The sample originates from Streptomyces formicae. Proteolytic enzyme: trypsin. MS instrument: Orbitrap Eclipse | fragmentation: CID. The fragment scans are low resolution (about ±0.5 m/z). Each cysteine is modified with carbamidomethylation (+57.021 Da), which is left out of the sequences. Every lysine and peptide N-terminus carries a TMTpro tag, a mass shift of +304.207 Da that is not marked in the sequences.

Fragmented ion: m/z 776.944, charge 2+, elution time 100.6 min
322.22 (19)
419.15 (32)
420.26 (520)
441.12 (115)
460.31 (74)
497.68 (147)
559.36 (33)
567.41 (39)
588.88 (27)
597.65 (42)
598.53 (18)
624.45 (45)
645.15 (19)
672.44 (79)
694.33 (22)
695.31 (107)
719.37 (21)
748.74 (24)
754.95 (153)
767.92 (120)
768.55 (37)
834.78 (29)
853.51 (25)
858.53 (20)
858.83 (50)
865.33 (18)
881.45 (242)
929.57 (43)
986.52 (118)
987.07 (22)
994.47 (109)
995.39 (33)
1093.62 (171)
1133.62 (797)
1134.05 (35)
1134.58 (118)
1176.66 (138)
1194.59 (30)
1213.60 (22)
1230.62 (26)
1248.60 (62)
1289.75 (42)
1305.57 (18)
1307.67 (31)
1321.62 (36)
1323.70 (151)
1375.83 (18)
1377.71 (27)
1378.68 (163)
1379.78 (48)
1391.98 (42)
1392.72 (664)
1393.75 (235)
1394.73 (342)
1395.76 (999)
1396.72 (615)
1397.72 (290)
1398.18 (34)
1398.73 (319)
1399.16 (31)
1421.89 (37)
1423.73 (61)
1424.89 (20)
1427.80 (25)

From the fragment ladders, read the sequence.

At charge 2+, a precursor m/z of 776.944 gives a neutral mass of 1551.873 Da.

y ladder as read from the C-terminus, with water plus a proton (19.018) as the base:
y ion 460.31: +441.29 = an open gap
y ion 559.36: +99.05 = V
y ion 672.44: +113.08 = L/I
y ion 858.53: +186.09 = W
y ion 929.57: +71.04 = A
y ion 986.52: +56.95 = G
y ion 1133.62: +147.10 = F
Remainder from the last y ion to MH+: 419.26 = D with the terminal +304.21

b series, read from the N-terminus, starting from a proton (1.007):
b1 420.26: +419.25 = D with the terminal +304.21
b3 624.45: +204.19 = perhaps F + G, or G + M(+15.99) (order unknown)
b4 695.31: +70.86 = A
b5 881.45: +186.14 = W
b6 994.47: +113.02 = L/I
b7 1093.62: +99.15 = V
b8 1194.59: +100.97 = T
b9 1307.67: +113.08 = L/I
b10 1378.68: +71.01 = A
MH+ less water exceeds the last b ion by 156.19, corresponding to R

The peptide DFGAWLVTIAR is the match, with a theoretical mass of 1551.873 Da. Note that the steps do not separate L from I.

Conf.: almost certain, 99%
Annotated peaks:
460.31  y4
559.36  y5
672.44  y6
858.53  y7
929.57  y8
986.52  y9
1133.62  y10
420.26  b1
624.45  b3
695.31  b4
881.45  b5
994.47  b6
1093.62  b7
1194.59  b8
1307.67  b9
1378.68  b10
1176.66  b8-H2O
1289.75  b9-H2O
853.51  a5
767.92  precursor-H2O(2+)
995.39  b6+i
1379.78  b10+i